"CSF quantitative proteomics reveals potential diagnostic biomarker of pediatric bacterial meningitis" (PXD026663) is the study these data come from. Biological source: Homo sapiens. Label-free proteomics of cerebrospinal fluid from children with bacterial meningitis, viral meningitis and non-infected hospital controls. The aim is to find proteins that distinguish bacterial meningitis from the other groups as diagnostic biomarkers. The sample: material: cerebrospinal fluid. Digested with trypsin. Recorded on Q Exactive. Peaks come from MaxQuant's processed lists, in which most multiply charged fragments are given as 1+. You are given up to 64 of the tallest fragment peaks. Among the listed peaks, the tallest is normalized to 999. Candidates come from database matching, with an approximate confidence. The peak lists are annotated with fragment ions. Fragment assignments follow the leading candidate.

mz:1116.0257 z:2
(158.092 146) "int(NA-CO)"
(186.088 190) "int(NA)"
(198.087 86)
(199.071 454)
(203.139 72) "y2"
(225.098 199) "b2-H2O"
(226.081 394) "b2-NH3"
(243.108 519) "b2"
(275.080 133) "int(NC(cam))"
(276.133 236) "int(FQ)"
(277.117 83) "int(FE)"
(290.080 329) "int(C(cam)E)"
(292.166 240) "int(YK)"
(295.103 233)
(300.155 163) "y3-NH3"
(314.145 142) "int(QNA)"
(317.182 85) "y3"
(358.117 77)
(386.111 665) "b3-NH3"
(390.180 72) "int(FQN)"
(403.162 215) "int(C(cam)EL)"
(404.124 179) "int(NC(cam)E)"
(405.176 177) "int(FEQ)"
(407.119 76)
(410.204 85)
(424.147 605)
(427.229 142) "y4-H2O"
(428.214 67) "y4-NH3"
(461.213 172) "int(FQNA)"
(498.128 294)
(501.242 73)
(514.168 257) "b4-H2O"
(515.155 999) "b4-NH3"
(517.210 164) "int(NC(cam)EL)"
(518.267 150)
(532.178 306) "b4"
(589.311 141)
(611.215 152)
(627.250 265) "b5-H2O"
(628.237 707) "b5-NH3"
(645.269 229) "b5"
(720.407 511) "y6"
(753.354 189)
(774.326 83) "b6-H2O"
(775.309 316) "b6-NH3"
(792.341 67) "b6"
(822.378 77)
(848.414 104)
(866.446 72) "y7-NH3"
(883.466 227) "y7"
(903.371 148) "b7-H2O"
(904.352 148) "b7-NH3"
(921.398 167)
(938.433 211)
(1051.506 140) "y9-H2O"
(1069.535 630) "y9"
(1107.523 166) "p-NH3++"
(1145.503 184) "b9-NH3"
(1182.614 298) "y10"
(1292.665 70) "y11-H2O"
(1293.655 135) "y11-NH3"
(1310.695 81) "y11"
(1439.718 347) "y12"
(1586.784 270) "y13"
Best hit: QNC(cam)ELFEQLGEYKFQNAL
ID confidence: 99%
Theoretical neutral mass: 2230.0365 Da
Error: +0.2 ppm
Matched intensity: 78%
Species: Homo sapiens
Precursor neutral mass: 2230.037 Da
Peptide ends: one end was not made by the enzyme
Residues the ladder does not order: Q1-N2, C3-E4, G10-E11, K13-Q15, A17-L18